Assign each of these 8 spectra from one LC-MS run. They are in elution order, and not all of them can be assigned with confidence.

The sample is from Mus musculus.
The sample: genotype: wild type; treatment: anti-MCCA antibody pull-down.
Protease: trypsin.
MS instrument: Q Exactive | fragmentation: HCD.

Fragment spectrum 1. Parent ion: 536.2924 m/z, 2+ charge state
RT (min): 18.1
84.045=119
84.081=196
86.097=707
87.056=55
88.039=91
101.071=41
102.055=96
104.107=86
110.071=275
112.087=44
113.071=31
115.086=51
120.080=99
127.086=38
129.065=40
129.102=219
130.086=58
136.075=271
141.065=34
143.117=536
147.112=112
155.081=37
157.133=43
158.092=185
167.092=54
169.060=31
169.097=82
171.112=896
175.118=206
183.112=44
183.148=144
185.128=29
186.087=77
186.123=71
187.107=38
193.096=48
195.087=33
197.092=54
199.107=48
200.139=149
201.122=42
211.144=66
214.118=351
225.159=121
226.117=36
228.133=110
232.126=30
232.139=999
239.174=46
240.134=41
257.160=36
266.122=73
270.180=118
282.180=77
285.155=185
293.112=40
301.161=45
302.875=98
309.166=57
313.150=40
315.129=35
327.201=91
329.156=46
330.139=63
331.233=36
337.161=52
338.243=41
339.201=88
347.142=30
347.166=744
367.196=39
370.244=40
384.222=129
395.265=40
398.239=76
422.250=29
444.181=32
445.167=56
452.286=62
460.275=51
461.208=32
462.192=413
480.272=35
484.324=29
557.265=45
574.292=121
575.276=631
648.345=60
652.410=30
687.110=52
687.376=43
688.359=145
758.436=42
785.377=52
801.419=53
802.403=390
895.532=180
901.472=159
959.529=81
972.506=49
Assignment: VAVNILN[Deamidated]N[Deamidated]GR (confidence 99%)
Elemental formula: C45H78N14O16
Theoretical neutral mass: 1070.5720 Da
Precursor mass error: -1.7 ppm
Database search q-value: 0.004
Source protein: Very long-chain specific acyl-CoA dehydrogenase, mitochondrial (Acadvl, P50544)
Peak identities: 175.118 y1, 232.139 y2, 347.166 y3, 462.192 y4, 575.276 y5, 688.359 y6, 802.403 y7, 901.472 y8, 972.506 y9, 171.112 b2, 270.180 b3, 384.222 b4, 158.092 y1-NH3, 329.156 y3-H2O, 330.139 y3-NH3, 444.181 y4-H2O, 445.167 y4-NH3, 785.377 y7-NH3, 367.196 b4-NH3, 143.117 a2, 186.123 int(VN-CO), 200.139 int(NI-CO), 214.118 int(VN), 228.133 int(NI), 285.155 int(AVN), 327.201 int(VNI), 398.239 int(AVNI), 86.097 immonium L/I, 87.056 immonium N, 112.087 immonium R-NH3

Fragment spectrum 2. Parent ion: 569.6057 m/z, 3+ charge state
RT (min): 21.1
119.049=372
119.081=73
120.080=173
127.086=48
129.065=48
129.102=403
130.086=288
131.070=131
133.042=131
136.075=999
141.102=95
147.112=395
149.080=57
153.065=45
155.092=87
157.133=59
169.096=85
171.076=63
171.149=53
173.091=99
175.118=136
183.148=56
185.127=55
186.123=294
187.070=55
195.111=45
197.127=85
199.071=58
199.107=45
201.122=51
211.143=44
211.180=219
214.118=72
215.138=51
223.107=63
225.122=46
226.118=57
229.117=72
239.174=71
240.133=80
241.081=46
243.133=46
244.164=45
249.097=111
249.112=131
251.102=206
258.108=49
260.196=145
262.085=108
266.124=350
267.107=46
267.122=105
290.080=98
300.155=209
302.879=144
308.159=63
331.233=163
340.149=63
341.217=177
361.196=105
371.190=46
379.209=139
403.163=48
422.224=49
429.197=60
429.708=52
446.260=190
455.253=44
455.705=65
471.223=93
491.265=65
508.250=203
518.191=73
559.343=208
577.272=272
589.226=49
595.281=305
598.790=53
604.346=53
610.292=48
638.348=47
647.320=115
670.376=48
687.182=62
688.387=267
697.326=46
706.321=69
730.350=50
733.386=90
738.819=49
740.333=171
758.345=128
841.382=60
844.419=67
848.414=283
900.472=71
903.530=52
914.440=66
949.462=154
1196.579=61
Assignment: HQIQ[Deamidated]SYTC[Carbamidomethyl]EIDALK (confidence 99%)
Elemental formula: C73H115N19O26S
Theoretical neutral mass: 1705.7981 Da
Precursor mass error: -1.7 ppm
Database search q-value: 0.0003
Source protein: Desmin (Des, P31001)
Peak identities: 147.112 y1, 260.196 y2, 331.233 y3, 446.260 y4, 559.343 y5, 688.387 y6, 848.414 y7, 949.462 y8, 266.124 b2, 379.209 b3, 508.250 b4, 595.281 b5, 758.345 b6, 129.102 y1-H2O, 130.086 y1-NH3, 670.376 y6-H2O, 249.097 b2-NH3, 361.196 b3-H2O, 577.272 b5-H2O, 740.333 b6-H2O, 841.382 b7-H2O, 730.350 a6, 157.133 int(AL-CO), 185.127 int(AL), 187.070 int(DA), 201.122 int(ID-CO), 215.138 int(IQ[Deamidated]-CO), 223.107 int(SY-CO), 229.117 int(ID), 243.133 int(IQ[Deamidated]), 251.102 int(SY), 262.085 int(TC[Carbamidomethyl]), 290.080 int(C[Carbamidomethyl]E), 300.155 int(IDA), 371.190 int(QIQ[Deamidated]), 403.163 int(C[Carbamidomethyl]EI), 429.197 int(EIDA), 518.191 int(C[Carbamidomethyl]EID), 133.042 immonium C(cam), 136.075 immonium Y

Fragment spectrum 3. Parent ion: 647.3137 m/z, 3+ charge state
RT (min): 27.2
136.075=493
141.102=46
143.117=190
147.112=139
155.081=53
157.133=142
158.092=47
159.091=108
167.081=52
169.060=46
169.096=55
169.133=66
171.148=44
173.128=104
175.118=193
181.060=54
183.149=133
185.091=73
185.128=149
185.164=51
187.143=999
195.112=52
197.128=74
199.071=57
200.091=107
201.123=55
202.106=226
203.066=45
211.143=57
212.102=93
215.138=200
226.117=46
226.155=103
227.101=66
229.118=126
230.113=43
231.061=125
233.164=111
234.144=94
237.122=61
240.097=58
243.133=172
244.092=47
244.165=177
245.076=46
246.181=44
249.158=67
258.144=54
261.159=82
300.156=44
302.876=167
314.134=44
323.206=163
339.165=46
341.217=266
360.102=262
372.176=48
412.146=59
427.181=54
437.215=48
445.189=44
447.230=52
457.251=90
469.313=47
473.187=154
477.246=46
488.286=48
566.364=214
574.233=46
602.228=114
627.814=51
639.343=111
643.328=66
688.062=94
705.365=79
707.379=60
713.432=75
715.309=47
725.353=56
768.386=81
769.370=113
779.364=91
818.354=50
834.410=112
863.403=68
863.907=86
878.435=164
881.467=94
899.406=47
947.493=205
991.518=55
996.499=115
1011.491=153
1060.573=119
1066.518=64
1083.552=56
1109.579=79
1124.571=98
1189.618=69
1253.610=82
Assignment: TLN[Deamidated]DELEIIEGM[Oxidation]KFDR (confidence 90%)
Elemental formula: C83H134N20O31S
Theoretical neutral mass: 1938.9245 Da
Precursor mass error: -2.7 ppm
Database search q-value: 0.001
Source protein: 60 kDa heat shock protein, mitochondrial (Hspd1, P63038)
Peak identities: 175.118 y1, 437.215 y3, 769.370 y6, 1011.491 y8, 1124.571 y9, 1253.610 y10, 863.403 y14 2+, 215.138 b2, 445.189 b4, 574.233 b5, 158.092 y1-NH3, 705.365 y6-CH4SO, 834.410 y7-CH4SO, 947.493 y8-CH4SO, 1060.573 y9-CH4SO, 1189.618 y10-CH4SO, 197.128 b2-H2O, 427.181 b4-H2O, 187.143 a2, 300.156 int(IEG), 360.102 int(N[Deamidated]DE), 372.176 int(ELE), 473.187 int(LN[Deamidated]DE), 863.907 y14 2+ 13C

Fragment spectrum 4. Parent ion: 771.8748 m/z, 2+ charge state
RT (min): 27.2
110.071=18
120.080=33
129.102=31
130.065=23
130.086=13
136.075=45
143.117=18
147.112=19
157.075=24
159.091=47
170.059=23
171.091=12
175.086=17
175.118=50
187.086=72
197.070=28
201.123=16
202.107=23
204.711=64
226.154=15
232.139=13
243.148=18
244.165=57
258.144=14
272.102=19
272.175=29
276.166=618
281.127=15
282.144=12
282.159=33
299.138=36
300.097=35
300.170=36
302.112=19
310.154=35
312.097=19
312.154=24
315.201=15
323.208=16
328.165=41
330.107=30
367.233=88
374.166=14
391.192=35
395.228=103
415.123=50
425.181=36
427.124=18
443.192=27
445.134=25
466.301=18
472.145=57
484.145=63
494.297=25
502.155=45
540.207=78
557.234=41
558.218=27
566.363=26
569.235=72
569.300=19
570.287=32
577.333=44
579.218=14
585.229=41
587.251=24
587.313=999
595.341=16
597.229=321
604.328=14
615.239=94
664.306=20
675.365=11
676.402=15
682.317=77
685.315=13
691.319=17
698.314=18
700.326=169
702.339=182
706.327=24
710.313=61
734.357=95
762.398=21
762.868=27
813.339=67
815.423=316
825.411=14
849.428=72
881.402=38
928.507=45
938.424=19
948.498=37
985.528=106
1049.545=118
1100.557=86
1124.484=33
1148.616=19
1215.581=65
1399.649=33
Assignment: [Formyl]-LWDDGIIDPVDTR (confidence 75%)
Peak identities: 175.118 y1, 276.166 y2, 391.192 y3, 587.313 y5, 702.339 y6, 815.423 y7, 928.507 y8, 985.528 y9, 1100.557 y10, 1215.581 y11, 328.165 b2, 443.192 b3, 558.218 b4, 615.239 b5, 374.166 y3-NH3, 569.300 y5-H2O, 570.287 y5-NH3, 685.315 y6-NH3, 310.154 b2-H2O, 425.181 b3-H2O, 540.207 b4-H2O, 597.229 b5-H2O, 710.313 b6-H2O, 938.424 b8-H2O, 300.170 a2, 762.868 parent-H2O 2+, 302.112 int(WD), 312.154 int(DPV), 159.091 immonium W

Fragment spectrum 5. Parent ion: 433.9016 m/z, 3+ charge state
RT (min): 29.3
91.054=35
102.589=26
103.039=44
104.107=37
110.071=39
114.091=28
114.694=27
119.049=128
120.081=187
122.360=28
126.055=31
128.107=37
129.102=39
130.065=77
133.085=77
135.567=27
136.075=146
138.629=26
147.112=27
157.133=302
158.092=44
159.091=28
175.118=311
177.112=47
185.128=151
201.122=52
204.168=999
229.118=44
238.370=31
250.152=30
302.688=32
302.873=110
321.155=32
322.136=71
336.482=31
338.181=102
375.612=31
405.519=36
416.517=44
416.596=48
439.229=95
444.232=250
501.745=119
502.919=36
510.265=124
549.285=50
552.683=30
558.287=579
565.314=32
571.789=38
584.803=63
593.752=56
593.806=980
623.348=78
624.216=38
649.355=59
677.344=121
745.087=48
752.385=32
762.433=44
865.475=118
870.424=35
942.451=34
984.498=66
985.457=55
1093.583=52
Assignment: LALDLEIATYR + a sodium ion in place of a proton (+21.982 Da) (site open) (confidence 70%); alternatively LALDIEIATYR plus a sodium ion in place of a proton (+21.982 Da), site not determined (confidence 20%)
Peak identities, taking the likeliest candidate: 175.118 y1, 338.181 y2, 439.229 y3, 510.265 y4, 623.348 y5, 752.385 y6, 865.475 y7, 501.745 y8 2+, 558.287 y9 2+, 593.806 y10 2+, 185.128 b2, 677.344 b6, 158.092 y1-NH3, 321.155 y2-NH3, 985.457 y8-NH3, 549.285 y9-H2O 2+, 584.803 y10-H2O 2+, 157.133 a2, 649.355 a6, 322.136 int(ALD[Cation:Na]), 136.075 immonium Y

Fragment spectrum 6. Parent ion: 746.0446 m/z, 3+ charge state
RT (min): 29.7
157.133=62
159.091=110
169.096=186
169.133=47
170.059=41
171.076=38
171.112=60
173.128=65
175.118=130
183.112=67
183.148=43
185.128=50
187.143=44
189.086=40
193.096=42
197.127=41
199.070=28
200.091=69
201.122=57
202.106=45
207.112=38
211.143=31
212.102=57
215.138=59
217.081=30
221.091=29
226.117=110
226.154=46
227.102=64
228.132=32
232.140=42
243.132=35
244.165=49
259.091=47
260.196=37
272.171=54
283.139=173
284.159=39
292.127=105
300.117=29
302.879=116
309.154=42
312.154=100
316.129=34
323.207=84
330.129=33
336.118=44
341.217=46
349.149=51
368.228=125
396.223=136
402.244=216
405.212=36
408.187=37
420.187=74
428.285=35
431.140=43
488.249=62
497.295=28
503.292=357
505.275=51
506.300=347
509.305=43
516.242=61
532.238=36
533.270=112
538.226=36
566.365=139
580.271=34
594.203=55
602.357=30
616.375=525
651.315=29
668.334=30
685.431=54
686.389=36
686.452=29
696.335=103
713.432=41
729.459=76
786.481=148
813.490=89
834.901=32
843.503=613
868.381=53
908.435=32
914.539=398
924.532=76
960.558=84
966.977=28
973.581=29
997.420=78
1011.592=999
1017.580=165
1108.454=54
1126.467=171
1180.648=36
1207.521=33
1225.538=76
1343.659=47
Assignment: AGYQLYGDEEVPAGGIITGIGR (confidence 99%)
Elemental formula: C99H154N26O33
Theoretical neutral mass: 2235.1172 Da
Precursor mass error: -2.3 ppm
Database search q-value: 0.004
Source protein: Methylcrotonoyl-CoA carboxylase beta chain, mitochondrial (Mccc2, Q3ULD5)
Cleavage: one end was not made by the enzyme
Peak identities: 175.118 y1, 232.140 y2, 402.244 y4, 503.292 y5, 616.375 y6, 729.459 y7, 786.481 y8, 843.503 y9, 914.539 y10, 1011.592 y11, 506.300 y11 2+, 292.127 b3, 420.187 b4, 533.270 b5, 696.335 b6, 868.381 b8, 997.420 b9, 1126.467 b10, 1225.538 b11, 497.295 y11-H2O 2+, 516.242 b5-NH3, 1108.454 b10-H2O, 1207.521 b11-H2O, 505.275 a5, 668.334 a6, 169.096 int(PA), 169.133 int(VP-CO), 171.112 int(GI), 187.143 int(IT-CO), 193.096 int(GY-CO), 197.127 int(VP), 215.138 int(IT), 221.091 int(GY), 226.117 int(PAG), 228.132 int(GGI), 259.091 int(EE), 283.139 int(PAGG), 336.118 int(YGD), 341.217 int(GGII), 349.149 int(GYQ), 396.223 int(PAGGI), 405.212 int(YQL), 431.140 int(GDEE), 509.305 int(PAGGII)

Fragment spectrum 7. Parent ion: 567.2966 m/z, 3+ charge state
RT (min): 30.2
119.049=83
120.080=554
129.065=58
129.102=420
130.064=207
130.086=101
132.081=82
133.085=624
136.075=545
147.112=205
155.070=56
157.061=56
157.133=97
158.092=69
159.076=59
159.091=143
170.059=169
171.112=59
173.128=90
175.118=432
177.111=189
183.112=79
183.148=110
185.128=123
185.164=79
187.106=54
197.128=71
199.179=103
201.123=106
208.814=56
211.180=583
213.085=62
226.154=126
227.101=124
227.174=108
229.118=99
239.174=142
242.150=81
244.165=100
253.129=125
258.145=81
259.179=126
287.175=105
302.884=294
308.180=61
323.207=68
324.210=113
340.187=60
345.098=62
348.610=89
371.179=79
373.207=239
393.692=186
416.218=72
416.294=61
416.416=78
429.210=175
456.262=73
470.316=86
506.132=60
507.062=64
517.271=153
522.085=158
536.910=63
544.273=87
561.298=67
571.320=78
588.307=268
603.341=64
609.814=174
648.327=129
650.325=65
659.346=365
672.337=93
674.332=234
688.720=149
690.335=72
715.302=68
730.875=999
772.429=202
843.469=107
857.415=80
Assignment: [Delta:H(2)C(2)]-FLEQQNAALAAEVNR (confidence 80%)
Peak identities: 175.118 y1, 517.271 y4, 588.307 y5, 659.346 y6, 772.429 y7, 843.469 y8, 287.175 b2, 416.218 b3, 544.273 b4, 672.337 b5, 857.415 b7, 158.092 y1-NH3, 259.179 a2, 561.298 parent-H2O 3+, 120.080 immonium F

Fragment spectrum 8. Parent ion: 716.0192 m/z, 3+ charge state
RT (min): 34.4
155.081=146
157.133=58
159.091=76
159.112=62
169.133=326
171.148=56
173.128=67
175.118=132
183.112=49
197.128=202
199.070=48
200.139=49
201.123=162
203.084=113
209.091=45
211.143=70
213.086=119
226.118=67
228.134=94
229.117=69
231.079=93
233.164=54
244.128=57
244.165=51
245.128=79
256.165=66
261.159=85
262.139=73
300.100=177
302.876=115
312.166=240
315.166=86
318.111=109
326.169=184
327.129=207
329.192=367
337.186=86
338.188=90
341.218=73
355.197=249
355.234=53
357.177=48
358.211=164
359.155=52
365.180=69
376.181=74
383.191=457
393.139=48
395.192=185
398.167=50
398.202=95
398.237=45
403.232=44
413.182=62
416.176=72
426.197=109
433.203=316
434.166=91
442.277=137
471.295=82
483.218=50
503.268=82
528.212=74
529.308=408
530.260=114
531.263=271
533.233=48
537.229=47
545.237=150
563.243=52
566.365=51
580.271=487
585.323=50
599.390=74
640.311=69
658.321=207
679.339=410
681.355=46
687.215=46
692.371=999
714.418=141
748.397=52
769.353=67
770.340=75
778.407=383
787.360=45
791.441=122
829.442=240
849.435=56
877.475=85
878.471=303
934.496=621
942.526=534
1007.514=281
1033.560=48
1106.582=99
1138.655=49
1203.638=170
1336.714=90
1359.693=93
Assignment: [Acetyl]-GMSLNLEPDNVGVVVFGNDK (confidence 80%)
Peak identities: 262.139 y2, 376.181 y3, 433.203 y4, 580.271 y5, 679.339 y6, 778.407 y7, 877.475 y8, 934.496 y9, 1033.560 y10, 1359.693 y13, 231.079 b2, 318.111 b3, 545.237 b5, 658.321 b6, 787.360 b7, 244.128 y2-H2O, 359.155 y3-NH3, 416.176 y4-NH3, 563.243 y5-NH3, 300.100 b3-H2O, 413.182 b4-H2O, 528.212 b5-NH3, 640.311 b6-H2O, 769.353 b7-H2O, 770.340 b7-NH3, 203.084 a2, 256.165 int(VGV), 315.166 int(SLN), 327.129 int(PDN), 341.218 int(LNL), 355.234 int(VGVV), 357.177 int(NLE), 403.232 int(VVFG), 426.197 int(PDNV), 434.166 int(FGND), 483.218 int(PDNVG)